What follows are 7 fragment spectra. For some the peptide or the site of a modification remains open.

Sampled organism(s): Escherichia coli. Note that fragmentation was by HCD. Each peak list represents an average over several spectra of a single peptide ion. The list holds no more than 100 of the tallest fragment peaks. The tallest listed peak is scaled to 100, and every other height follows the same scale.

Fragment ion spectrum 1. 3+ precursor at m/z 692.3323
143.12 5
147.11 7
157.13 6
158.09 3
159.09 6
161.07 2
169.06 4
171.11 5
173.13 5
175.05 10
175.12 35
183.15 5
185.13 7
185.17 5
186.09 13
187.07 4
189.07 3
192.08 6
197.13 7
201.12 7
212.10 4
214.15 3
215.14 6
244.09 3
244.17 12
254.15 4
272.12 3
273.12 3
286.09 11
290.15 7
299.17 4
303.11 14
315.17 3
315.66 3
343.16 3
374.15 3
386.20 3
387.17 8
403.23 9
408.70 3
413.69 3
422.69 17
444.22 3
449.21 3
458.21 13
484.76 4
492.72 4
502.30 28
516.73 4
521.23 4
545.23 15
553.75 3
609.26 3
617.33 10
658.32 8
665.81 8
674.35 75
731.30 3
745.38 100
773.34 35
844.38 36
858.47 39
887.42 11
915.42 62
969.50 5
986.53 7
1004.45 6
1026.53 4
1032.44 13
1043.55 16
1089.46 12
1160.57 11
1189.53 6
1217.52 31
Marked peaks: int(LA-CO) at 157.13; b3++ at 158.09; int(AC(+14.02)-CO) at 161.07; int(C(+14.02)G) at 175.05; y1+ at 175.12; int(LA) at 185.13; int(GQ) at 186.09; int(DA) at 187.07; int(AC(+14.02)) at 189.07; int(AGD) at 244.09; int(GDV) at 272.12; b5++ at 273.12; y2+ at 290.15; int(GQL) at 299.17; int(C(+14.02)GQ) at 303.11; int(AGDV) at 343.16; int(AC(+14.02)GQ) at 374.15; y3-NH3+ at 386.20; b7++ at 387.17; y3+ at 403.23; b8-H2O++ at 413.69; b8++ at 422.69; b9-H2O++ at 449.21; b9++ at 458.21; y9-H2O++ at 484.76; y4+ at 502.30; b10++ at 516.73; b5+ at 545.23; b12++ at 609.26; y5+ at 617.33; b6+ at 658.32; b13++ at 665.81; y6+ at 674.35; y7+ at 745.38; b7+ at 773.34; b8+ at 844.38; y8+ at 858.47; a9+ at 887.42; b9+ at 915.42; y9-NH3+ at 969.50; y9+ at 986.53; a10+ at 1004.45; y10-NH3+ at 1026.53; b10+ at 1032.44; y10+ at 1043.55; b11+ at 1089.46; y11+ at 1160.57; a12+ at 1189.53; b12+ at 1217.52
Interpretation: TRGDDIDAAC(+14.02)GQLAGDVIDR
Estimated probability: 99%
Chemical formula: C83H139N27O33S | Calculated mass: 2073.9749 Da | Share of listed intensity explained: 85% | Organism: Escherichia coli

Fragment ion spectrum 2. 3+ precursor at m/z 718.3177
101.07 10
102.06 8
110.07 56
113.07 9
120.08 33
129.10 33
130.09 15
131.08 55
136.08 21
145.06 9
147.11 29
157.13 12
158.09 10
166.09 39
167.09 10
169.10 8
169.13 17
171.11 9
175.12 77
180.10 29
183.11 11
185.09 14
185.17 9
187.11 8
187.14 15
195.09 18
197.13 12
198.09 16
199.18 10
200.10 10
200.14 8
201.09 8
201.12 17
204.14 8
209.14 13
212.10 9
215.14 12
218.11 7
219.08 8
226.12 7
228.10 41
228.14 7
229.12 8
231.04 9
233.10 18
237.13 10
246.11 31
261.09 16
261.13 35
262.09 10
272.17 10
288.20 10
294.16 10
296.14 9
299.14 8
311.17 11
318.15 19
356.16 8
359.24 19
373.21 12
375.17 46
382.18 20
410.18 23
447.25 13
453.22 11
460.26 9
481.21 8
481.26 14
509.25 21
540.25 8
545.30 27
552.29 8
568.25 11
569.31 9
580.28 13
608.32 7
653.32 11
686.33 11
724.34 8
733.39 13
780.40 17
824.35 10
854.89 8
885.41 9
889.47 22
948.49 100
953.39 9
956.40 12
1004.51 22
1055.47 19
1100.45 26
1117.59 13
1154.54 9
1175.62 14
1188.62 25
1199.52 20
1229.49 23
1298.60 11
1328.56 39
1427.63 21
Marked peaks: E immonium at 102.06; H immonium at 110.07; F immonium at 120.08; a2+ at 131.08; y1-NH3+ at 158.09; y1+ at 175.12; a3+ at 218.11; b3-H2O+ at 228.10; b3+ at 246.11; y2+ at 288.20; int(GHV) at 294.16; int(TGH) at 296.14; b4-H2O+ at 299.14; b5-H2O+ at 356.16; y3+ at 359.24; y5+ at 545.30; y6+ at 953.39; y7+ at 1100.45; y8+ at 1229.49; y9+ at 1328.56; y10+ at 1427.63
Interpretation: TGSAGGTGHVVEFC(+305.07)GEAIR
Estimated probability: 99%
Chemical formula: C87H137N27O33S2 | Calculated mass: 2151.9314 Da | Share of listed intensity explained: 30% | Organism: Escherichia coli

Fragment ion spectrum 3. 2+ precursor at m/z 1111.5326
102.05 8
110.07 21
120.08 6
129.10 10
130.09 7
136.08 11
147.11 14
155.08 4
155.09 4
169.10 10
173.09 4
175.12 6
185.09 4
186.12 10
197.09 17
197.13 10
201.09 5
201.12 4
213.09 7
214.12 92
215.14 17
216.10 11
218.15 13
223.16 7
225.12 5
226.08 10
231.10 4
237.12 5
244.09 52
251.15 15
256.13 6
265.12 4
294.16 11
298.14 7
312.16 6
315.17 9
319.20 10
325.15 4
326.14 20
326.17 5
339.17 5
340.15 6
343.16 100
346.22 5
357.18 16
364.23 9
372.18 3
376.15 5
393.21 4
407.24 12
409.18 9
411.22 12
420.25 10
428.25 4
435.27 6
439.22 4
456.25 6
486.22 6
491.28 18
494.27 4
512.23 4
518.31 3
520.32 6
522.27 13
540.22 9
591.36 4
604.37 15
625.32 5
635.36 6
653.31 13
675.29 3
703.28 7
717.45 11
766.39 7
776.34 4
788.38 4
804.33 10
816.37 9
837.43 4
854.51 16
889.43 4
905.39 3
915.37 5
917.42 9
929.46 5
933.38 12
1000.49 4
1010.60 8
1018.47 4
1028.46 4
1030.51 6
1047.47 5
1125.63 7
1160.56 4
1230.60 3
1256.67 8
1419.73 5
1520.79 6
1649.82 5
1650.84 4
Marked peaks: E immonium at 102.05; H immonium at 110.07; Y immonium at 136.08; y1+ at 175.12; a2+ at 186.12; b2-NH3+ at 197.09; b2+ at 214.12; int(GVH) at 294.16; a3+ at 315.17; b3-H2O+ at 325.15; b3-NH3+ at 326.14; int(NEI-H2O) at 339.17; b3+ at 343.16; int(NEI) at 357.18; int(HLI) at 364.23; int(EIE) at 372.18; int(GVHL) at 407.24; int(DGVH) at 409.18; a4+ at 428.25; b4-NH3+ at 439.22; b4+ at 456.25; int(NEIE) at 486.22; b16-H2O++ at 929.46
Interpretation: VNEIETYMDGVHLIC(+57.02)TTAR
Estimated probability: 60%
Runners-up: none of these, 40%

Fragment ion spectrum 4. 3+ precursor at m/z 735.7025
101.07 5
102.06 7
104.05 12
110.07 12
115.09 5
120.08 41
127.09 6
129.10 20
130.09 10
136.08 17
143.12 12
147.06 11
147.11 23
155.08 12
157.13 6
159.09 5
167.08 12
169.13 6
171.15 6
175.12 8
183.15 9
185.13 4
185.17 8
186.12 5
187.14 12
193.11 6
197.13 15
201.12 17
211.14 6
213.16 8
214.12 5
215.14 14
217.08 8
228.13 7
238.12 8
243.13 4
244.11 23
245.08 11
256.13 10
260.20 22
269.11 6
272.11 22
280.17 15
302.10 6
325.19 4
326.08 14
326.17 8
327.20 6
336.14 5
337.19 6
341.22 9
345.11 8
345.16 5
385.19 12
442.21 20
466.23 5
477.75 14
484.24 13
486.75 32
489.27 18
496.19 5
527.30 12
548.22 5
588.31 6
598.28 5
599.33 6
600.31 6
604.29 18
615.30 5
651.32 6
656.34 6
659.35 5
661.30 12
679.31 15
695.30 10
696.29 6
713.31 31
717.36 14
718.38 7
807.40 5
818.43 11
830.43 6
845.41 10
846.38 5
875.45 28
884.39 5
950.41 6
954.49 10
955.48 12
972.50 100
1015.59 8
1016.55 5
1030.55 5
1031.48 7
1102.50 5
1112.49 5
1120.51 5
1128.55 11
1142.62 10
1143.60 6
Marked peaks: E immonium at 102.06; M immonium at 104.05; F immonium at 120.08; int(PG-CO) at 127.09; y1-H2O+ at 129.10; y1-NH3+ at 130.09; y1+ at 147.11; int(PG) at 155.08; int(LP-CO) at 183.15; a2+ at 187.14; b2-H2O+ at 197.13; int(LP) at 211.14; b2+ at 215.14; int(PGT-H2O) at 238.12; int(PC(+71.04)-CO) at 244.11; int(PGT) at 256.13; y2+ at 260.20; int(PC(+71.04)) at 272.11; int(GLPG) at 325.19; b3-H2O+ at 326.17; int(MGF) at 336.14; int(DND) at 345.11; int(C(+71.04)IG) at 345.16; int(PC(+71.04)I) at 385.19; int(PC(+71.04)IG) at 442.21; y9-H2O++ at 477.75; int(PGTID) at 484.24; y9++ at 486.75; y4+ at 489.27; int(PGTIDN) at 598.28; y5+ at 604.29; a6+ at 651.32; b6-H2O+ at 661.30; b6+ at 679.31; y7+ at 818.43; y8+ at 875.45; b8+ at 950.41; y9-H2O+ at 954.49; y9-NH3+ at 955.48; y9+ at 972.50; b10-H2O+ at 1102.50; b10+ at 1120.51; y11+ at 1142.62
Interpretation: LTEMGFPC(+71.04)IGLPGTIDNDIK
Estimated probability: 99%
Chemical formula: C97H157N23O31S2 | Calculated mass: 2204.0857 Da | Share of listed intensity explained: 59% | Organism: Escherichia coli

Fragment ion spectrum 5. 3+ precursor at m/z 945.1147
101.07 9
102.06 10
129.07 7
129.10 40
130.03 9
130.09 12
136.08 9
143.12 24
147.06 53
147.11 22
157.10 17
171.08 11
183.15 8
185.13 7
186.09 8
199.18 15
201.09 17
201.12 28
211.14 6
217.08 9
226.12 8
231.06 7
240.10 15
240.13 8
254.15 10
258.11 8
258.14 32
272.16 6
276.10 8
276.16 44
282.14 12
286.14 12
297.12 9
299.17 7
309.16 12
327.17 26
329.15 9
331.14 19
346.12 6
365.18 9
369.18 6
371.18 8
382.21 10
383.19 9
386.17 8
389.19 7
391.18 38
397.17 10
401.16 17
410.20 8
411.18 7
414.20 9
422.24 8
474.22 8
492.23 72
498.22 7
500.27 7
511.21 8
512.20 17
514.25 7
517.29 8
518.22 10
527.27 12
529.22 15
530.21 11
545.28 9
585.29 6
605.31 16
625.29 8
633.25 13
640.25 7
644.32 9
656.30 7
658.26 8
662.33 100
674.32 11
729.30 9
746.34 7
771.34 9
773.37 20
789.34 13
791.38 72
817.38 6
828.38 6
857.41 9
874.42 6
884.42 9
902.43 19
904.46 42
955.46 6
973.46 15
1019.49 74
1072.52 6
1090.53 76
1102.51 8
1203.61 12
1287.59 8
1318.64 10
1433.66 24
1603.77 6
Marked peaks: Q immonium at 101.07; E immonium at 102.06; a2+ at 129.10; y1-NH3+ at 130.09; y1+ at 147.11; b2+ at 157.10; int(LA) at 185.13; int(QG) at 186.09; int(AE) at 201.09; int(TD) at 217.08; int(DD) at 231.06; int(EQ-H2O) at 240.10; int(GLT-H2O) at 254.15; int(EQ) at 258.11; y2-H2O+ at 258.14; int(GLT) at 272.16; int(C(+71.04)T) at 276.10; y2+ at 276.16; int(GID) at 286.14; int(QGI) at 299.17; int(AEQ) at 329.15; b3+ at 331.14; int(TDE) at 346.12; int(C(+71.04)TL-H2O) at 371.18; int(AEQG) at 386.17; int(C(+71.04)TL) at 389.19; y3+ at 391.18; int(GIDD) at 401.16; int(QGID) at 414.20; y4-H2O+ at 474.22; y4+ at 492.23; a5+ at 517.29; int(C(+71.04)TLE) at 518.22; b5-H2O+ at 527.27; b5+ at 545.28; y5+ at 605.31; b6-H2O+ at 656.30; y6+ at 662.33; b6+ at 674.32; b7-H2O+ at 771.34; y7-H2O+ at 773.37; b7+ at 789.34; y7+ at 791.38; y16-H2O++ at 857.41; b8-H2O+ at 884.42; b8+ at 902.43; y8+ at 904.46; b9-H2O+ at 955.46; b9+ at 973.46; y9+ at 1019.49; y10-H2O+ at 1072.52; y10+ at 1090.53; b10+ at 1102.51; y11+ at 1203.61; b12+ at 1287.59; y12+ at 1318.64; y13+ at 1433.66; y15+ at 1603.77
Interpretation: GVC(+71.04)TLEDLAEQGIDDLADIEGLTDEK
Estimated probability: 99%
Chemical formula: C118H193N29O49S | Calculated mass: 2832.3223 Da | Share of listed intensity explained: 71% | Organism: Escherichia coli

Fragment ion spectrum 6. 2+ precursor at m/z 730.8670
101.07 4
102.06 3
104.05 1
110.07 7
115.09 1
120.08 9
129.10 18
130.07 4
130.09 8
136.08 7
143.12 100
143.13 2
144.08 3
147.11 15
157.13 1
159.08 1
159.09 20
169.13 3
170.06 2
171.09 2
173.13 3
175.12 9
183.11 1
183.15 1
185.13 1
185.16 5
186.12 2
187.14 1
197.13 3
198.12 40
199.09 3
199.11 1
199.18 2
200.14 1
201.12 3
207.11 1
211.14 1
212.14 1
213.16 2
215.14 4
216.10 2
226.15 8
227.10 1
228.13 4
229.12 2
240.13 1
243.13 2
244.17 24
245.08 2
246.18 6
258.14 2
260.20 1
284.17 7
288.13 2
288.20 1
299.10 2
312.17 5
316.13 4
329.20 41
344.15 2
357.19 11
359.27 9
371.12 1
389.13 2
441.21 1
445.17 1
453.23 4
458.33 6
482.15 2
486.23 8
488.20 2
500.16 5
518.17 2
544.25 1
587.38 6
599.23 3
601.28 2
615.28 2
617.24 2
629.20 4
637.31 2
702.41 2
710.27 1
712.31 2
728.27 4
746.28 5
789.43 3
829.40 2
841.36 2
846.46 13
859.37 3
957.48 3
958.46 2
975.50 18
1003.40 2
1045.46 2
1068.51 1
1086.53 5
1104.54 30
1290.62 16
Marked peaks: E immonium at 102.06; y1-H2O+ at 129.10; y1-NH3+ at 130.09; a1+ at 143.12; y1+ at 147.11; W immonium at 159.09; int(VL-CO) at 185.16; int(EV-CO) at 201.12; int(VL) at 213.16; int(EV) at 229.12; int(DE) at 245.08; y2+ at 246.18; int(WE-CO) at 288.13; int(WE) at 316.13; a2+ at 329.20; int(DEV) at 344.15; b2+ at 357.19; y3+ at 359.27; int(EGSD) at 389.13; int(WEE) at 445.17; y4+ at 458.33; b3+ at 486.23; y5+ at 587.38; b4+ at 615.28; y11-NH3++ at 637.31; y6+ at 702.41; y7+ at 789.43; y8+ at 846.46; y9-H2O+ at 957.48; y9+ at 975.50; b8+ at 1003.40; y10-H2O+ at 1086.53; y10+ at 1104.54; y11+ at 1290.62
Interpretation: (+57.02)-IWEEGSDEVLVK
Estimated probability: 99%
Chemical formula: C65H101N15O23 | Calculated mass: 1459.7195 Da | Share of listed intensity explained: 61% | Organism: Escherichia coli

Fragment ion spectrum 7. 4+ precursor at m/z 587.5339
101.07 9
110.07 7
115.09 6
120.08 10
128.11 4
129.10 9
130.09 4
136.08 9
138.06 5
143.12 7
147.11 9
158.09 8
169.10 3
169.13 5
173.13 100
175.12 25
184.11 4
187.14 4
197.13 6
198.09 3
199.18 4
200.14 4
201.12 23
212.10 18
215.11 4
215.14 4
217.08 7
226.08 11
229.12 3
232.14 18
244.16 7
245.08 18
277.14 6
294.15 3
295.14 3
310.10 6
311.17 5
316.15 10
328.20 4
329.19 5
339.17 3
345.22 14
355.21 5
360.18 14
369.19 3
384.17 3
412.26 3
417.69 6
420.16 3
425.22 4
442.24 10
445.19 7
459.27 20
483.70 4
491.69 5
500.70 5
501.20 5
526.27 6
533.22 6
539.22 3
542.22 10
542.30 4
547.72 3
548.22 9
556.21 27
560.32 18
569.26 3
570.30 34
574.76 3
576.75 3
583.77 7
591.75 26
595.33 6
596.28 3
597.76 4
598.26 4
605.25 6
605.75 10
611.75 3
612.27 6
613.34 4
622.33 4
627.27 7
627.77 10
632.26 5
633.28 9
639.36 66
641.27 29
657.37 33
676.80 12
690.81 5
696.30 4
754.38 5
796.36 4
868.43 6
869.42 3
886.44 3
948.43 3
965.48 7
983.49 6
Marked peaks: Q immonium at 101.07; y1-NH3+ at 158.09; int(VP-CO) at 169.13; a2+ at 173.13; y1+ at 175.12; int(PN-CO) at 184.11; int(VP) at 197.13; b2+ at 201.12; int(PN) at 212.10; y2-NH3+ at 215.11; int(DE-CO) at 217.08; int(LD) at 229.12; y2+ at 232.14; int(DE) at 245.08; int(VPN) at 311.17; b3+ at 316.15; y3-NH3+ at 328.20; y6++ at 329.19; y3+ at 345.22; y4-NH3+ at 442.24; b4+ at 445.19; y4+ at 459.27; y5-H2O+ at 542.30; y5+ at 560.32; y6-H2O+ at 639.36; y6+ at 657.37; y7-H2O+ at 754.38; y8-H2O+ at 868.43; y8-H2O+ 13C at 869.42; y8+ at 886.44; y9-H2O+ at 965.48; y9+ at 983.49
Interpretation: SLDELQDGSQVAVPNDPTNLGR with a sodium ion in place of a proton (+21.982 Da) (unlocalised)
Estimated probability: 99%
Organism: Escherichia coli